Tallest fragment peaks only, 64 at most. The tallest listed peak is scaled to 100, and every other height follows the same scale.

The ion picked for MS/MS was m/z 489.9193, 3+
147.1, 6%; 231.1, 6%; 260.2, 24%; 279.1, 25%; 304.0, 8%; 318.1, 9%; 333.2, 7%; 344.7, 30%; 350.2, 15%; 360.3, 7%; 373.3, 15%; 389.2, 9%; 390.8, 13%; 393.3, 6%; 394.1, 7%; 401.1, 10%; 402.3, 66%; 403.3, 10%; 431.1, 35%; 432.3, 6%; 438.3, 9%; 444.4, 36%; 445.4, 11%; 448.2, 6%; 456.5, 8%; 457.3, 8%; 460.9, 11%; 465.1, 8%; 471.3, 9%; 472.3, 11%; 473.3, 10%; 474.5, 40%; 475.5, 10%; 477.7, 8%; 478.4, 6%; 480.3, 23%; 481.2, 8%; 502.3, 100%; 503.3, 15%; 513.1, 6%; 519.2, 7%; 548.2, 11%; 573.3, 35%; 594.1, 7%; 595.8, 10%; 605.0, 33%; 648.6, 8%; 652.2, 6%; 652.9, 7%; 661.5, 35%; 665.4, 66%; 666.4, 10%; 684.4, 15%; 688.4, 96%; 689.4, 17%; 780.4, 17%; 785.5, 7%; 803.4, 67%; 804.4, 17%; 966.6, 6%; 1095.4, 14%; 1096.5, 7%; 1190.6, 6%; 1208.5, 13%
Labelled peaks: no ion series assigned
Possible sequences: not identified

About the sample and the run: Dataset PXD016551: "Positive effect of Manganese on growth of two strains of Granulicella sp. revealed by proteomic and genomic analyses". The sample material stems from Granulicella sp. Cells bead-beaten in TE buffer, cytosolic proteins separated by SDS-PAGE, lanes cut into 10 slices, in-gel trypsin digestion; EASY-nLC II 76 min gradient, LTQ Orbitrap Velos, data-dependent top-20 CID, positive mode. Enzymatic digestion was performed using trypsin. Fragment spectra were generated by CID and measured on LTQ Orbitrap Velos. Fragment tolerance: 0.5 m/z.